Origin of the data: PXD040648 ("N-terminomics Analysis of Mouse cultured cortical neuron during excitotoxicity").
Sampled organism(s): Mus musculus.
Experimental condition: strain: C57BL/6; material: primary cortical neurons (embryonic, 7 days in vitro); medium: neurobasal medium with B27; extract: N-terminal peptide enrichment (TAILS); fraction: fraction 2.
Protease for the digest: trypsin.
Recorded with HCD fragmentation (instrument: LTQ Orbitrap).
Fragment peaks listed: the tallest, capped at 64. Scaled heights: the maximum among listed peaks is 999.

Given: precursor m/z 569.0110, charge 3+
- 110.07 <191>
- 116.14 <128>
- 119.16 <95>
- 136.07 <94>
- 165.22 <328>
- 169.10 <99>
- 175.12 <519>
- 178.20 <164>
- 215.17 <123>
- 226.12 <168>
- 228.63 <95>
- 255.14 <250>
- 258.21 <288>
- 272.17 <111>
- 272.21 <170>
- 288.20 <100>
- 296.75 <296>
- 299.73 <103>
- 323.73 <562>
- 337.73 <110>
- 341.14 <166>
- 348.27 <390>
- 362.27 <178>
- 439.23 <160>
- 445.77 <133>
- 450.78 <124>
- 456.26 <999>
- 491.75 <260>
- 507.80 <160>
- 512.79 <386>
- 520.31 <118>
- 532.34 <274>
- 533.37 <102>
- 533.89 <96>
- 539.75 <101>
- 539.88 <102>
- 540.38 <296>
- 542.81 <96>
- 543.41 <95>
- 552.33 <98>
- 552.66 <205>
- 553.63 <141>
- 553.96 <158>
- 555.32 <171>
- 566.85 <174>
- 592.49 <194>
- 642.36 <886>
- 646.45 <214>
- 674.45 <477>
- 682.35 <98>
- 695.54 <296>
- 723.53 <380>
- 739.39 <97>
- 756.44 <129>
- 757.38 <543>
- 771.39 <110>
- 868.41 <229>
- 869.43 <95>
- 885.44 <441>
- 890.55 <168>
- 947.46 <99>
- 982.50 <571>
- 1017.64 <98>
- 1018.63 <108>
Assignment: (me2+4)-K(me2+4)AK(me2+4)PAMPQDSVPSPR
Confidence in the match: strong, 90%
Formula: C75H117[2H]12N21O21S
Calculated monoisotopic mass: 1704.0146 Da
Error: -2.0 ppm
From protein: ATP-citrate synthase (Acly, Q3V117)
Neutral mass: 1704.011 Da
Residues whose order the peaks leave open: K1-A5, P12-S13
Interpreted peaks:
456.26,y4
642.36,y6
982.50,y9
757.38,y7
175.12,y1
885.44,y8
723.53,b6
165.22,a1
296.75,b5 2+
695.54,a6
258.21,internal K(me2+4)P
532.34,b9 2+
491.75,y9 2+
255.14,y2-NH3
868.41,y8-NH3
592.49,b5
362.27,b6 2+
566.85,b10-H2O 2+
555.32,y5
226.12,internal PQ
341.14,internal PQD
439.23,y4-NH3
272.17,y2
169.10,internal PA
228.63,y4 2+